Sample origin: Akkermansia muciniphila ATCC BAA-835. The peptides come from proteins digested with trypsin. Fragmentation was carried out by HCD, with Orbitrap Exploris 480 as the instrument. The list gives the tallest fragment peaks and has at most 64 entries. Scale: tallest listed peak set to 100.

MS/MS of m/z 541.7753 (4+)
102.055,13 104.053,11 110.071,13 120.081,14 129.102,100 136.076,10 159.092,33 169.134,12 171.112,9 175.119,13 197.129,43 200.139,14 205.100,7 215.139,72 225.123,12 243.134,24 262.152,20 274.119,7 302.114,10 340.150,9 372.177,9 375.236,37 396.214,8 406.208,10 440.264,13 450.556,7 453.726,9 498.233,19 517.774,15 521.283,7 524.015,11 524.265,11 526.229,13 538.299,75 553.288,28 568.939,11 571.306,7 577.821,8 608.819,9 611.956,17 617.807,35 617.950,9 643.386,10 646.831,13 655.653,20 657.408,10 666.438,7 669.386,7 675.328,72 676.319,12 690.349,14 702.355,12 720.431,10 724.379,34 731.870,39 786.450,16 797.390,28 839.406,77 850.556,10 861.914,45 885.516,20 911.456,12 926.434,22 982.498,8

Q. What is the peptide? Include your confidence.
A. AKLEEMLDEAKDRMEISR (99%)

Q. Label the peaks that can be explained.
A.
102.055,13 [Imm-E] 104.053,11 [Imm-M] 110.071,13 [unknown] 120.081,14 [unknown] 129.102,100 [unknown] 136.076,10 [unknown] 159.092,33 [unknown] 169.134,12 [unknown] 171.112,9 [unknown] 175.119,13 [y1] 197.129,43 [unknown] 200.139,14 [b2] 205.100,7 [unknown] 215.139,72 [unknown] 225.123,12 [unknown] 243.134,24 [unknown] 262.152,20 [y2] 274.119,7 [unknown] 302.114,10 [unknown] 340.150,9 [unknown] 372.177,9 [internal-LEE] 375.236,37 [y3] 396.214,8 [y6^2] 406.208,10 [unknown] 440.264,13 [unknown] 450.556,7 [y11^3] 453.726,9 [y7^2] 498.233,19 [unknown] 517.774,15 [y8^2] 521.283,7 [unknown] 524.015,11 [y17^4] 524.265,11 [y17^4 iso1] 526.229,13 [unknown] 538.299,75 [unknown] 553.288,28 [y9^2] 568.939,11 [unknown] 571.306,7 [b5] 577.821,8 [unknown] 608.819,9 [unknown] 611.956,17 [unknown] 617.807,35 [unknown] 617.950,9 [unknown] 643.386,10 [unknown] 646.831,13 [unknown] 655.653,20 [y16^3] 657.408,10 [unknown] 666.438,7 [unknown] 669.386,7 [unknown] 675.328,72 [y11^2] 676.319,12 [unknown] 690.349,14 [unknown] 702.355,12 [b6] 720.431,10 [unknown] 724.379,34 [unknown] 731.870,39 [y12^2] 786.450,16 [unknown] 797.390,28 [y13^2] 839.406,77 [unknown] 850.556,10 [unknown] 861.914,45 [y14^2] 885.516,20 [unknown] 911.456,12 [unknown] 926.434,22 [y15^2] 982.498,8 [unknown]